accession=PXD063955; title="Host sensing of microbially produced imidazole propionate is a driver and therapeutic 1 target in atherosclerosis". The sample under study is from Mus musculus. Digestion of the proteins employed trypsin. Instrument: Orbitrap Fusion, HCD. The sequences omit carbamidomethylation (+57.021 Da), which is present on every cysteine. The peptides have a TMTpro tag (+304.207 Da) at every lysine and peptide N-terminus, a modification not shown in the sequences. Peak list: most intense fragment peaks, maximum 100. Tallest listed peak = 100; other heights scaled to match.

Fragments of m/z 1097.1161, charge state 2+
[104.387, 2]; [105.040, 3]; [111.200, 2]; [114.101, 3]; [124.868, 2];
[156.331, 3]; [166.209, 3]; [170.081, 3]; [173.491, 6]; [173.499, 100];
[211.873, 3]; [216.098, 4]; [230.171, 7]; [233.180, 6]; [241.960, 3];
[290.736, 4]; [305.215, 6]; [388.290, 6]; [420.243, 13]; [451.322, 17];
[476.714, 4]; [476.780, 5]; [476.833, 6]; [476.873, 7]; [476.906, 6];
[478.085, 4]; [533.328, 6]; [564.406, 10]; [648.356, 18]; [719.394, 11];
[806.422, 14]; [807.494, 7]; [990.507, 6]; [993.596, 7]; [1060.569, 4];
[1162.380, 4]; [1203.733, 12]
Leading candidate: DIDASPSPLSVQDLK (confidence 99%)
Elemental formula: C84[13C]14H163N19[15N]4O32
Monoisotopic mass: 2192.2186 Da
Precursor error: -0.4 ppm
Intensity explained: 39%
Bonds covered: 10 of 14
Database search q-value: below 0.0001
Observed mass: 2192.218 Da
Peak labels:
451.322  y1
564.406  y2
807.494  y4
993.596  y6
1203.733  y8
420.243  b1
533.328  b2
648.356  b3
719.394  b4
806.422  b5
990.507  b7
305.215  whole tag